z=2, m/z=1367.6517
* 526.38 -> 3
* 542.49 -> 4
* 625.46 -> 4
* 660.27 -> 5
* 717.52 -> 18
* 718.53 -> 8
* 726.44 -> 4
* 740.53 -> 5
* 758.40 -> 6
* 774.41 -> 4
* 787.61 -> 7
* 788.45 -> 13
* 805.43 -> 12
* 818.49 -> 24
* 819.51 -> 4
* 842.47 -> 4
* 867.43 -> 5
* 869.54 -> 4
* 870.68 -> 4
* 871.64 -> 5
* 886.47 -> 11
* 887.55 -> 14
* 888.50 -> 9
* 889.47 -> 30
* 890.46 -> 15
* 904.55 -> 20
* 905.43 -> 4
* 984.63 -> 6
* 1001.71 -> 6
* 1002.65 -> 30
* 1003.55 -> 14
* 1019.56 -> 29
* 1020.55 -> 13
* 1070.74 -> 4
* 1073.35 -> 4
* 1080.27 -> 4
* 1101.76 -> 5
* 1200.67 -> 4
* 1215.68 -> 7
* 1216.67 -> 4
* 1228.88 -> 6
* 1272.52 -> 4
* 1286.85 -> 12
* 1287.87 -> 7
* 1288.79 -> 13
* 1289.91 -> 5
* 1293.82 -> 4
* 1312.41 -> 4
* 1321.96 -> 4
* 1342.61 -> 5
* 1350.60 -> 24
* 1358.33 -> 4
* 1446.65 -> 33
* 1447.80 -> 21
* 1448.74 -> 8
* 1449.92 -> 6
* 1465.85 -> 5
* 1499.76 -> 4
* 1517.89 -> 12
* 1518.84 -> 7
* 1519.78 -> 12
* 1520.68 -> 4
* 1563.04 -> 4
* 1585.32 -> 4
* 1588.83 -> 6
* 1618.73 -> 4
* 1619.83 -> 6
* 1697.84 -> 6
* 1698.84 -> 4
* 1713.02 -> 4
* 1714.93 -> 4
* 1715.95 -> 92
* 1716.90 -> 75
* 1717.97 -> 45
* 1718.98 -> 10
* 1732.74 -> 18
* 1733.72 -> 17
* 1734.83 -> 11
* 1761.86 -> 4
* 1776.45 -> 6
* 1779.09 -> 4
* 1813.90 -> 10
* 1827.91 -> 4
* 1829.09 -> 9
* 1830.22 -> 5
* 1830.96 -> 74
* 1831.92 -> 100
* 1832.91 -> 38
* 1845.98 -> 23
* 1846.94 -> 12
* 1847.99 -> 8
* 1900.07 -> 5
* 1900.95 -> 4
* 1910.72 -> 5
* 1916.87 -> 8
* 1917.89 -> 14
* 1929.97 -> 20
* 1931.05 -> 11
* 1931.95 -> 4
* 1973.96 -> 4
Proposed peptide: NFSIDDLVDPTAC(cam)ANVLATGNTNPSK, probability 99%
Mods: carbamidomethylation on C13
Formula: C115H184N32O43S
Calculated monoisotopic mass: 2733.2916 Da
Precursor error: -1.0 ppm
Explained intensity: 72%
Cleavages seen: 12 of 25
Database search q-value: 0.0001
Protein: Peptidoglycan DD-metalloendopeptidase family protein (B2M23_13030, A0AAC9W375)
Protein's organism: Eubacterium limosum
Neutral mass: 2733.289 Da
Order not shown by the fragments: N1-L7, P10-T11, G20-K26
Fragment assignments: y(18) isotope = 1831.92, y(17) = 1715.95, y(17) isotope = 1716.90, y(18) = 1830.96, y(14) = 1446.65, y(10) = 1002.65, y(9) = 889.47, b(9) = 1019.56, y(8) = 818.49, b(17) = 1845.98, y(14) isotope = 1447.80, y(19) = 1929.97, b(8) = 904.55, b(16) = 1732.74, y(7) = 717.52, b(16) isotope = 1733.72, y(9) isotope = 890.46, b(8)-NH3 = 887.55, y(10) isotope = 1003.55, b(12) = 1288.79, b(9) isotope = 1020.55, b(7)-NH3 = 788.45, b(17) isotope = 1846.94, y(13) = 1286.85, b(7) = 805.43, b(14) = 1519.78, y(15) = 1517.89, y(19) isotope = 1931.05, b(8)-H2O = 886.47, y(18)-NH3 = 1813.90, b(8)-NH3 isotope = 888.50, b(13) = 1448.74, b(18) = 1916.87, y(7) isotope = 718.53, y(12) = 1215.68, y(15) isotope = 1518.84, y(13) isotope = 1287.87, y(17)-H2O = 1697.84, b(13) isotope = 1449.92, y(10)-H2O = 984.63, y(11) = 1101.76, b(12) isotope = 1289.91, b(8) isotope = 905.43, b(17)-H2O = 1827.91, b(14) isotope = 1520.68, y(8) isotope = 819.51, b(16)-H2O = 1714.93, y(15)-H2O = 1499.76, y(12) isotope = 1216.67, b(11)-NH3 = 1200.67

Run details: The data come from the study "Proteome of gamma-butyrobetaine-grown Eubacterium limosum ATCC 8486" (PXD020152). Material from Eubacterium limosum was analysed. Experimental condition: strain: ATCC 8486; genome: CP019962.1; material: cells; treatment: gamma-butyrobetaine as growth substrate; dose: 50 mM; medium: defined anaerobic low salt medium. Protease: trypsin. For these measurements the instrument was Orbitrap Fusion. Fragment m/z values are accurate only to about 0.5.